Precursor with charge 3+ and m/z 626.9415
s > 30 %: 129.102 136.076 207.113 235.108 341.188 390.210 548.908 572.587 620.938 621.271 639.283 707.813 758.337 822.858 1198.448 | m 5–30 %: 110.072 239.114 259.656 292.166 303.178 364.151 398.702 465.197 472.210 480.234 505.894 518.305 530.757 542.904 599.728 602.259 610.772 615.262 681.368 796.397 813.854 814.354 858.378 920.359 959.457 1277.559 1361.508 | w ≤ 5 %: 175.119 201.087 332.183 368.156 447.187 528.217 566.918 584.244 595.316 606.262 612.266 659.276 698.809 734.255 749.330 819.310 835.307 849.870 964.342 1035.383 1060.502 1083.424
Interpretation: YAETHGC[+57.0215]TYDYKSAGR
Conf.: near certain
Lower-ranked matches: -
Calculated mass: 1877.8003 Da; Mass error: +1.3 ppm; Bond coverage: 14 of 15; Stretches of unproven order: A14-G15
What each peak is: y1 at 175.119, y3 at 303.178, y4 at 390.210, y5 at 518.305, y5²⁺ at 259.656, y6 at 681.368, y6²⁺ at 341.188, y7 at 796.397, y7²⁺ at 398.702, y8 at 959.457, y8²⁺ at 480.234, y9 at 1060.502, y9²⁺ at 530.757, y10²⁺ at 610.772, y11 at 1277.559, y11²⁺ at 639.283, y12²⁺ at 707.813, y13²⁺ at 758.337, y13³⁺ at 505.894, y14²⁺ at 822.858, y14³⁺ at 548.908, y15²⁺ at 858.378, y15³⁺ at 572.587, b2 at 235.108, b3 at 364.151, b4 at 465.197, b5 at 602.259, b6 at 659.276, b7 at 819.310, b8 at 920.359, b9 at 1083.424, b10 at 1198.448, b10²⁺ at 599.728, b11 at 1361.508, y6-H2O²⁺ at 332.183, y12-H2O²⁺ at 698.809, y13-H2O²⁺ at 749.330, y14-H2O²⁺ at 813.854, y15-NH3²⁺ at 849.870, b4-H2O at 447.187, b5-H2O at 584.244, a2 at 207.113, parent-H2O³⁺ at 620.938, parent-NH3³⁺ at 621.271, int(AE) at 201.087, int(TH) at 239.114, int(YK) at 292.166, int(ETH) at 368.156, Imm-H at 110.072, Imm-Y at 136.076, y14-H2O²⁺ isotope at 814.354

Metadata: Sample details: run type: standard. Fragmentation method: HCD. The peptides are synthetic standards.